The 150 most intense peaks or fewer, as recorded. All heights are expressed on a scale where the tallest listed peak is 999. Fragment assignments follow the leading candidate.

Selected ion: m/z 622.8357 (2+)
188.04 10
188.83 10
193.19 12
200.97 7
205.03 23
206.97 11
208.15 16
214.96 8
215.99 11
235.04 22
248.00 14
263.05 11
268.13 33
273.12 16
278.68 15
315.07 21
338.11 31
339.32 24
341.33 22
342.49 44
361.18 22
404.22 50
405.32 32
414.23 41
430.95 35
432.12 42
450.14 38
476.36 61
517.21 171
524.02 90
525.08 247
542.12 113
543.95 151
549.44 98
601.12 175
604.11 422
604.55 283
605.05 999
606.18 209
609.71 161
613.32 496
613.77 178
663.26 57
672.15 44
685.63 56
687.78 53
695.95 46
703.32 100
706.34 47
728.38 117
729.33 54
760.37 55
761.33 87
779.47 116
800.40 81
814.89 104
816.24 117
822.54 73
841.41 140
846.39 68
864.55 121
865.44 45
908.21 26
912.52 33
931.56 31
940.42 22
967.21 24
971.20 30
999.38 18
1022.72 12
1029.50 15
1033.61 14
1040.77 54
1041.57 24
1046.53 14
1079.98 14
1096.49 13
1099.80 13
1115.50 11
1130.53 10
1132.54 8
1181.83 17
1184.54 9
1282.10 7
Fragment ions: 205.03 = y1 | 404.22 = y3 | 517.21 = y4 | 703.32 = y6 | 414.23 = b4 | 542.12 = b5 | 728.38 = b7 | 841.41 = b8 | 613.77 = precursor-H2O++ | 729.33 = b7 isotope
Top candidate: TNVVQSVLAQW
Confidence: confident
Calculated monoisotopic mass: 1243.6561 Da; Error: +0.6 ppm; Share of listed intensity explained: 15%; Cleavages seen: 5 of 10; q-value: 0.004; Species: Saccharomyces cerevisiae; Precursor neutral mass: 1243.657 Da; Peptide ends: one end was not made by the enzyme; Order not fixed by the main ion series: T1-V4, S6-V7, A9-Q10

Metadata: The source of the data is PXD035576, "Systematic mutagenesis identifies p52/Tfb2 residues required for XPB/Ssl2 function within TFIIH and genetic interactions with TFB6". The sample comes from Saccharomyces cerevisiae. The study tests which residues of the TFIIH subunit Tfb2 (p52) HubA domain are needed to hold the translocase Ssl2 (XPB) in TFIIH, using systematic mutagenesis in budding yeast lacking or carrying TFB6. Recorded for this sample: material: Rad3-protein A immunoprecipitate (TFIIH) from whole-cell extract; medium: CSM minus leucine; extract: IgG pull-down, TEV elution, trypsin digest. The enzyme used for digestion was trypsin. Note that the instrument was Orbitrap Eclipse. Fragments were measured at unit resolution, so match them within 0.5 m/z.